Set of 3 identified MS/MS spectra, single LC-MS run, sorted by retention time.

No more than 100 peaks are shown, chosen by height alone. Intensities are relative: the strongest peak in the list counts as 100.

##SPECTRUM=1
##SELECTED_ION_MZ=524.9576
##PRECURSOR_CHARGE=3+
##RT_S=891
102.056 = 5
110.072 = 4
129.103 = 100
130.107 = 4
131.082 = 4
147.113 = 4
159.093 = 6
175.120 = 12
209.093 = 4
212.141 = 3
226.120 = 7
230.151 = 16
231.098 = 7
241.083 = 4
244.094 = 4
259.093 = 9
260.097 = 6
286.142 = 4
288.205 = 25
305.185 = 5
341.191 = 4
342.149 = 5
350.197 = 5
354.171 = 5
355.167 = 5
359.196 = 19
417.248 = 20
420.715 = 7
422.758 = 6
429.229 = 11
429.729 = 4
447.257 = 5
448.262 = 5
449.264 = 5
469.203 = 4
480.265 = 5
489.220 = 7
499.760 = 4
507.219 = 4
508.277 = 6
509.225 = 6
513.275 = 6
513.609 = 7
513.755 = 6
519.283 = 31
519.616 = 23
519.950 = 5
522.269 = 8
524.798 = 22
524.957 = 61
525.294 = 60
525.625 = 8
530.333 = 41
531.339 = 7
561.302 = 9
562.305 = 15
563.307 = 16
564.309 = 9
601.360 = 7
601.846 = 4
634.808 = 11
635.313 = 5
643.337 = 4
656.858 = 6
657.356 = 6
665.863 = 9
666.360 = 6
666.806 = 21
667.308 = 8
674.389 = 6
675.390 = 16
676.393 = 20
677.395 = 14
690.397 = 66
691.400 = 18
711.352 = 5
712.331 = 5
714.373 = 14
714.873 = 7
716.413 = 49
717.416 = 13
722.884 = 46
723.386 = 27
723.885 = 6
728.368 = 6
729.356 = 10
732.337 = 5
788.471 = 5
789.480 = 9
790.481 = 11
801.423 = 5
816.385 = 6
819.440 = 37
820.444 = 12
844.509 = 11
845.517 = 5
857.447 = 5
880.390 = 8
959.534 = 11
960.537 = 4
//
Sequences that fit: {"KNENKDKWIELR": 0.99}
Fragment annotation:
524.957,precursor^3
525.294,precursor^3 13C
716.413,y5
722.884,y11^2
530.333,y4
519.283,precursor-17^3
723.386,y11^2 13C
288.205,y2
519.616,precursor-17^3 13C
417.248,y3
714.373,y11-17^2
717.416,y5 13C
175.120,y1
429.229,b7^2
959.534,y7
844.509,y6
729.356,b6
665.863,y10^2
525.625,precursor^3 13C2
522.269,b8^2
226.120,b2-17
714.873,y11-17^2 13C
420.715,b7-17^2
531.339,y4 13C
513.755,b8-17^2
666.360,y10^2 13C
656.858,y10-18^2
723.885,y11^2 13C2
657.356,y10-18^2 13C
159.093,W immonium
422.758,y6^2
102.056,E immonium
845.517,y6 13C
355.167,b3-17
519.950,precursor-17^3 13C2
857.447,b7
712.331,b6-17
350.197,y5-17^2
711.352,b6-18
469.203,b4-17
244.094,internal NE
429.729,b7^2 13C
960.537,y7 13C
643.337,b10^2

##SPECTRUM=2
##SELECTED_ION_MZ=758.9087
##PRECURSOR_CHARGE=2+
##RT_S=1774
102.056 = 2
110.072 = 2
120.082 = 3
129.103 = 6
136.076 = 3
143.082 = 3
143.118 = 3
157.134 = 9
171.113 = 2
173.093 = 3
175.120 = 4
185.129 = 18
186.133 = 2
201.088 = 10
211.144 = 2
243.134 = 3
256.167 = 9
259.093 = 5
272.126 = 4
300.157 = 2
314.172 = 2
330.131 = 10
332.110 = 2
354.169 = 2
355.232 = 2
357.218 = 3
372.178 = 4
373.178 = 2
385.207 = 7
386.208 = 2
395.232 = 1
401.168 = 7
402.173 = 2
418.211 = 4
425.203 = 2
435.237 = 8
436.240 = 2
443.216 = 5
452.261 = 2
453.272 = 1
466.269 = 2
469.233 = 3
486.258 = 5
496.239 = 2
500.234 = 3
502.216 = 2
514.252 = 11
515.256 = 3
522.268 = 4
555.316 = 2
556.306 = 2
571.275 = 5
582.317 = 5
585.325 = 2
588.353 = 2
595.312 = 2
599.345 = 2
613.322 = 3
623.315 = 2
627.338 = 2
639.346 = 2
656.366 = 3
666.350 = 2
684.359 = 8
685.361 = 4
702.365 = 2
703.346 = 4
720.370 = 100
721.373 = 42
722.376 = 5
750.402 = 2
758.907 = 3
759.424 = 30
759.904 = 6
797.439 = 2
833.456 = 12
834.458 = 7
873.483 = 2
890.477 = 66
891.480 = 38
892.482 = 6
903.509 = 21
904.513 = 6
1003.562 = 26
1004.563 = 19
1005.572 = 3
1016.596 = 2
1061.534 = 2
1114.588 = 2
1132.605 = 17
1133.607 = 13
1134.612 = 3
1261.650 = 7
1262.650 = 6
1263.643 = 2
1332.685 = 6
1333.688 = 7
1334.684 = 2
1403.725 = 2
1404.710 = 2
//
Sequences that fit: {"LAAEELGLPTSPYR": 0.99}
Fragment annotation:
720.370,y6
890.477,y8
721.373,y6 13C
891.480,y8 13C
1003.562,y9
1004.563,y9 13C
185.129,b2
1132.605,y10
1133.607,y10 13C
833.456,y7
514.252,b5
201.088,internal AE
330.131,internal AEE
157.134,a2
256.167,b3
684.359,b7
435.237,y3
401.168,internal AAEE
1261.650,y11
1333.688,y12 13C
834.458,y7 13C
385.207,b4
1262.650,y11 13C
1332.685,y12
892.482,y8 13C2
722.376,y6 13C2
259.093,internal EE
443.216,internal AEEL
486.258,a5
703.346,y6-17
175.120,y1
522.268,y4
272.126,internal AAE
685.361,b7 13C
418.211,y3-17
372.178,internal EEL
1005.572,y9 13C2
1134.612,y10 13C2
758.907,precursor^2
357.218,a4
515.256,b5 13C
136.076,Y immonium
656.366,a7
143.082,internal AA
143.118,internal LG-28
173.093,internal AE-28
243.134,internal EL
354.169,internal EEL-18
627.338,b6
623.315,y5
496.239,b5-18
171.113,internal LG
666.350,b7-18
797.439,b8
599.345,a6
186.133,b2 13C
373.178,internal EEL 13C
436.240,y3 13C
211.144,internal LP
386.208,b4 13C
1263.643,y11 13C2
1334.684,y12 13C2
702.365,y13^2
1403.725,y13
300.157,internal ELG
102.056,E immonium
402.173,internal AAEE 13C
1114.588,y10-18

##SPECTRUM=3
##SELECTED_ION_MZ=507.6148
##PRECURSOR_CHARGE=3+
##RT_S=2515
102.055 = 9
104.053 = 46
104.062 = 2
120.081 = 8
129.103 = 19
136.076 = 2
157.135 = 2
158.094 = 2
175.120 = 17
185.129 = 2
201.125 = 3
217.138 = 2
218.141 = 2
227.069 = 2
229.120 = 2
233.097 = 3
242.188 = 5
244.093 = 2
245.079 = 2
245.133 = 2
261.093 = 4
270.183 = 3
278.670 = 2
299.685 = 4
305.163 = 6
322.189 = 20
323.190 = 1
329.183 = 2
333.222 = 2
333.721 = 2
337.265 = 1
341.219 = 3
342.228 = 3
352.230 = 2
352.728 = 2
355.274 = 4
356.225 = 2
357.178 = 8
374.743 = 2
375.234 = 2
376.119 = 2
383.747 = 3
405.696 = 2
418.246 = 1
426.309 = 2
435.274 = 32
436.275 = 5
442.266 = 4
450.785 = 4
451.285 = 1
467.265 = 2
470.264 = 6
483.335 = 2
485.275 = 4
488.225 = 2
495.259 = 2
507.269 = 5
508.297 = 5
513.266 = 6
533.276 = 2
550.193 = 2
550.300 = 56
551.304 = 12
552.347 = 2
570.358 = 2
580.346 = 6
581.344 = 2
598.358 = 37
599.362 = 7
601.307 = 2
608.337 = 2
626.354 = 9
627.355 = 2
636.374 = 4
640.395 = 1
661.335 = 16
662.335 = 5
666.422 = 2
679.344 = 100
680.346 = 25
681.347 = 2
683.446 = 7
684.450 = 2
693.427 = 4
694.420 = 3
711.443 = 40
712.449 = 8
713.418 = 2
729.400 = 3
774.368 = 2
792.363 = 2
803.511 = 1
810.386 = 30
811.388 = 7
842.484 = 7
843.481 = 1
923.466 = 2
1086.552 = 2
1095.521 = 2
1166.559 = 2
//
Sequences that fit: {"LKLAGDLMEDLFR": 0.98}
Fragment annotation:
679.344,y5
550.300,y4
104.053,M immonium
711.443,b7
598.358,b6
435.274,y3
810.386,y6
680.346,y5 13C
322.189,y2
175.120,y1
661.335,y5-18
551.304,y4 13C
102.055,E immonium
357.178,internal LAGD
712.449,b7 13C
120.081,F immonium
842.484,b8
811.388,y6 13C
599.362,b6 13C
683.446,a7
305.163,y2-17
580.346,b6-18
436.275,y3 13C
242.188,b2
662.335,y5-18 13C
299.685,b6^2
355.274,b3
693.427,b7-18
261.093,internal ME
233.097,internal ME-28
201.125,internal DL-28
694.420,b7-17
217.138,internal LM-28
229.120,internal DL
681.347,y5 13C2
426.309,b4
1086.552,b10
185.129,internal LA
923.466,y7
1095.521,y9
227.069,internal ED-18
244.093,internal AGD
376.119,internal MED
533.276,y4-17
405.696,y6^2
483.335,b5
356.225,b7^2
157.135,internal LA-28
1166.559,y10
684.450,a7 13C
245.133,internal LM
245.079,internal ED
158.094,y1-17
337.265,b3-18
843.481,b8 13C
418.246,y3-17
323.190,y2 13C

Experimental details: Species listed for the study: Nitratidesulfovibrio vulgaris str. Hildenborough and Methanococcus maripaludis S2. Conditions of this sample: material: whole cells; medium: CCMA medium, anaerobic, 37 °C; time: stationary phase. The protein sample was treated with trypsin for digestion. Recorded with HCD fragmentation (instrument: Orbitrap Exploris 480).